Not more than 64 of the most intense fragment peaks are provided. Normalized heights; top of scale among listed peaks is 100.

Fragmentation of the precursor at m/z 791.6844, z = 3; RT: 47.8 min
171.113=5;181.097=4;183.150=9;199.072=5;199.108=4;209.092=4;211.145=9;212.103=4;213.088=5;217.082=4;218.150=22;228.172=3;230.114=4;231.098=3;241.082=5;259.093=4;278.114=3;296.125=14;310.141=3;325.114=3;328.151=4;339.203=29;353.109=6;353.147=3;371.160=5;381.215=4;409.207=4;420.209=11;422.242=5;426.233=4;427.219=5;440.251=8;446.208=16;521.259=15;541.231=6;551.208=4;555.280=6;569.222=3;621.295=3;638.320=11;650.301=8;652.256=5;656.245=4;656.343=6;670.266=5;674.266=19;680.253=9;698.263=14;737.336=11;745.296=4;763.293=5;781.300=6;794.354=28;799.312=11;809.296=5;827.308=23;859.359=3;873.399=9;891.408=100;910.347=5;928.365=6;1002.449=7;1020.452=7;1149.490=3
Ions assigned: 891.41 [y9]; 339.20 [PLQ internal]; 794.35 [y8]; 218.15 [y2]; 446.21 [y9++]; 521.26 [y5]; 296.13 [b3-H2O]; 737.34 [y7]; 638.32 [b6-H2O]; 420.21 [y4]; 183.15 [PL-CO internal]; 873.40 [y9-H2O]; 211.15 [PL internal]; 440.25 [PLQT internal]; 650.30 [y6]; 1020.45 [y10]; 1002.45 [y10-H2O]; 555.28 [b5]; 199.07 [b2-H2O]; 213.09 [TE-H2O internal]; 171.11 [TP-CO internal]; 371.16 [EPGS internal]; 241.08 [EE-H2O internal]; 427.22 [b4]; 199.11 [TP internal]; 230.11 [QT internal]; 409.21 [b4-H2O]; 259.09 [EE internal]; 212.10 [QT-H2O internal]; 426.23 [SPLQ internal]; 217.08 [b2]; 181.10 [TP-H2O internal]; 328.15 [PTE internal]; 310.14 [PTE-H2O internal]; 1149.49 [y11]; 231.10 [TE internal]; 859.36 [y17++]; 569.22 [PTED(-18.01)GS internal]
Best hit: ESPLQTPTED(-18.01)GSEEPGSETSDAK
Confidence in the match: 55%
Not ruled out: ESPLQTPTEDGS(-18.01)EEPGSETSDAK [15%]; ESPLQTPT(-18.01)EDGSEEPGSETSDAK [10%]; something unlisted [20%]
The peaks do not settle the modification site.

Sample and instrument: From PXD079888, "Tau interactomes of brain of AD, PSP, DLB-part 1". Sample: Homo sapiens. Conditions of this sample: material: postmortem brain; clinical group: dementia with Lewy bodies; treatment: pull-down with T18 anti-misfolded tau antibody. For digestion, trypsin was used. Setup: Q Exactive, HCD.